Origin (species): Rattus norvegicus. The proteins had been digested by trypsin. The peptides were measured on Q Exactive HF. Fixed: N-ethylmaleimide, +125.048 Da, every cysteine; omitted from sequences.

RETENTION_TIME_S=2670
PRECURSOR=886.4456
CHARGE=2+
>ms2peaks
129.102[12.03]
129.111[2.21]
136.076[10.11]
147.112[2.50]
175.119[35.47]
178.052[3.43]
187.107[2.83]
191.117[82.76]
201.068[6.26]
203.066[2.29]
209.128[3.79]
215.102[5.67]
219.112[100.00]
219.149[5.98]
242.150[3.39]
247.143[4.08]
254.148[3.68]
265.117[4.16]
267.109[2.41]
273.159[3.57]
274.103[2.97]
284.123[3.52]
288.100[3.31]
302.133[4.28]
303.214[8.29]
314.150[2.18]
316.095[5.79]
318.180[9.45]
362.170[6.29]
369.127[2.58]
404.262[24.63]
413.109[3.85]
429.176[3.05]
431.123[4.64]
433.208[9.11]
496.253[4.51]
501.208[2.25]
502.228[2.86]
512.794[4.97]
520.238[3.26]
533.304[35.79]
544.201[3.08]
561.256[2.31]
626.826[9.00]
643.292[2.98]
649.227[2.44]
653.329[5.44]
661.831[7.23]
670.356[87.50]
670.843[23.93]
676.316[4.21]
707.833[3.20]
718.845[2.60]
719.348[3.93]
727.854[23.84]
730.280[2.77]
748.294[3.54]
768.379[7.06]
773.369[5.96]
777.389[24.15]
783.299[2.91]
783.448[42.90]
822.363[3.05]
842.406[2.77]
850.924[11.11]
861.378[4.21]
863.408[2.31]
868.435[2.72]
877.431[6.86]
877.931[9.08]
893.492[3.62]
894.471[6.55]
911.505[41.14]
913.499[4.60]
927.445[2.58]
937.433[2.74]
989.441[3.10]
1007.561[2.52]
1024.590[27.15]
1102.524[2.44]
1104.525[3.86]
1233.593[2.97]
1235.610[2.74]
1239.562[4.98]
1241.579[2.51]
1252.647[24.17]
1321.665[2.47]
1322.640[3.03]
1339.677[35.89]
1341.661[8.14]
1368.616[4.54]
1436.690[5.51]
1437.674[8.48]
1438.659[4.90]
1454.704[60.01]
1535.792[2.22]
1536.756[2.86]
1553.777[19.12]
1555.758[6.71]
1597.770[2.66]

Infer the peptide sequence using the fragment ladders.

Precursor at m/z 886.4456 and 2+, hence neutral mass 1770.877 Da.

y series read C-terminus first; origin at water plus a proton (19.018):
y1 175.119: +156.101 = R
y2 303.214: +128.095 = K
y3 404.262: +101.048 = T
y4 533.304: +129.042 = E
y5 670.356: +137.052 = H
y6 783.448: +113.092 = L/I
y7 911.505: +128.057 = Q
y8 1024.590: +113.085 = L/I
y9 1252.647: +228.057 = C(+125.05)
y10 1339.677: +87.030 = S
y11 1454.704: +115.027 = D
y12 1553.777: +99.073 = V
From the end of the y ladder to the whole peptide (MH+): 218.11 = a gap that fits A + F (order open)

From a start of one proton (1.007), the b ions read from the N-terminal end:
b2 219.112: +218.105 = a gap that fits A + F (order open)
b3 318.180: +99.068 = V
b4 433.208: +115.028 = D
b5 520.238: +87.030 = S
b6 748.294: +228.056 = C(+125.05)
b7 861.378: +113.084 = L/I
b8 989.441: +128.063 = Q
b9 1102.524: +113.083 = L/I
b11 1368.616: +266.092 = a gap that fits E + H (order open)
b13 1597.770: +229.154 = a gap that fits K + T (order open)
Delta (MH+ - H2O - last b): 156.10 = R

Reading, N- to C-terminus: [218.105 Da]VDSCLQLHETKR (unresolved stretches are given as masses). L stands for leucine or isoleucine, which have the same mass.

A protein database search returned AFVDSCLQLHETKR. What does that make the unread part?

Gap 218.105 -> AF (218.106)
The whole peptide comes to 1770.872 Da, against 1770.877 measured.

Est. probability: 0.99
Peaks accounted for:
y1: 175.119
y2: 303.214
y3: 404.262
y4: 533.304
y5: 670.356
y6: 783.448
y7: 911.505
y8: 1024.590
y8++: 512.794
y9: 1252.647
y9++: 626.826
y10: 1339.677
y11: 1454.704
y11++: 727.854
y12: 1553.777
y12++: 777.389
y13++: 850.924
b2: 219.112
b3: 318.180
b4: 433.208
b5: 520.238
b6: 748.294
b7: 861.378
b8: 989.441
b9: 1102.524
b11: 1368.616
b13: 1597.770
y5-NH3: 653.329
y7-H2O: 893.492
y7-NH3: 894.471
y8-NH3: 1007.561
y9-NH3: 1235.610
y10-H2O: 1321.665
y10-NH3: 1322.640
y10-NH3++: 661.831
y11-H2O: 1436.690
y11-NH3: 1437.674
y11-H2O++: 718.845
y11-NH3++: 719.348
y12-NH3: 1536.756
y12-H2O++: 768.379
y13-NH3++: 842.406
b5-H2O: 502.228
b6-H2O: 730.280
a2: 191.117
prec-H2O++: 877.431
prec-NH3++: 877.931
internal VD-CO: 187.107
internal DS: 203.066
internal VD: 215.102
internal FV-CO: 219.149
internal LQ: 242.150
internal FV: 247.143
internal HE: 267.109
internal VDS-H2O: 284.123
internal SC-CO: 288.100
internal VDS: 302.133
internal SC: 316.095
internal FVD: 362.170
internal DSC-H2O: 413.109
internal DSC: 431.123
internal HETK: 496.253